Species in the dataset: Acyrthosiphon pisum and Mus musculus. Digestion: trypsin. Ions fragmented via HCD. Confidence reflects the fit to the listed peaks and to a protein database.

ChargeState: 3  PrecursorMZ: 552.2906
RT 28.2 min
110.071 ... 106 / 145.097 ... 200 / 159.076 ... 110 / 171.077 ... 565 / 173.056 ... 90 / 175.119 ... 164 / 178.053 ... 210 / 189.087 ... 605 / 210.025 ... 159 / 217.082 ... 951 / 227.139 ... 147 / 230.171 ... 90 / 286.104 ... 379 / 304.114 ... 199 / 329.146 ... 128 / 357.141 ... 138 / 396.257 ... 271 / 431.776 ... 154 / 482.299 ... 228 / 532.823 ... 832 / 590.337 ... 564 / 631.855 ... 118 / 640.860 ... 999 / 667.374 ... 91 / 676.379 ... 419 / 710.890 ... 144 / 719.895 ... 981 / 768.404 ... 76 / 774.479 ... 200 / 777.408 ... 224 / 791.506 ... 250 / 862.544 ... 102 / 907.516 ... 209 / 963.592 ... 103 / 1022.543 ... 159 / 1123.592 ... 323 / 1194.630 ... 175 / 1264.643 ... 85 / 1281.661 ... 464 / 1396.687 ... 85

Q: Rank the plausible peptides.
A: TDSATDTTAPK(+304.21)SR
Reliability: 0.99

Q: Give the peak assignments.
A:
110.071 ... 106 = none / 145.097 ... 200 = none / 159.076 ... 110 = int. SA / 171.077 ... 565 = none / 173.056 ... 90 = none / 175.119 ... 164 = y1 / 178.053 ... 210 = none / 189.087 ... 605 = a2 / 210.025 ... 159 = none / 217.082 ... 951 = b2 / 227.139 ... 147 = none / 230.171 ... 90 = none / 286.104 ... 379 = b3-18 / 304.114 ... 199 = b3 / 329.146 ... 128 = none / 357.141 ... 138 = b4-18 / 396.257 ... 271 = y4(2+) / 431.776 ... 154 = y5(2+) / 482.299 ... 228 = y6(2+) / 532.823 ... 832 = y7(2+) / 590.337 ... 564 = y8(2+) / 631.855 ... 118 = y9-18(2+) / 640.860 ... 999 = y9(2+) / 667.374 ... 91 = y10-18(2+) / 676.379 ... 419 = y10(2+) / 710.890 ... 144 = y11-18(2+) / 719.895 ... 981 = y11(2+) / 768.404 ... 76 = y12-18(2+) / 774.479 ... 200 = y4-17 / 777.408 ... 224 = y12(2+) / 791.506 ... 250 = y4 / 862.544 ... 102 = y5 / 907.516 ... 209 = none / 963.592 ... 103 = y6 / 1022.543 ... 159 = none / 1123.592 ... 323 = none / 1194.630 ... 175 = none / 1264.643 ... 85 = none / 1281.661 ... 464 = none / 1396.687 ... 85 = none

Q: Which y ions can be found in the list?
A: y1, y4, y5, y6, y7, y8, y9, y10, y11 and y12.

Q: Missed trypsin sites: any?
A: 1 missed: after K11.

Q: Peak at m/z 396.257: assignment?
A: At m/z 396.257 the ion is y4(2+), which denotes the last 4 residues (PKSR), charge 2+.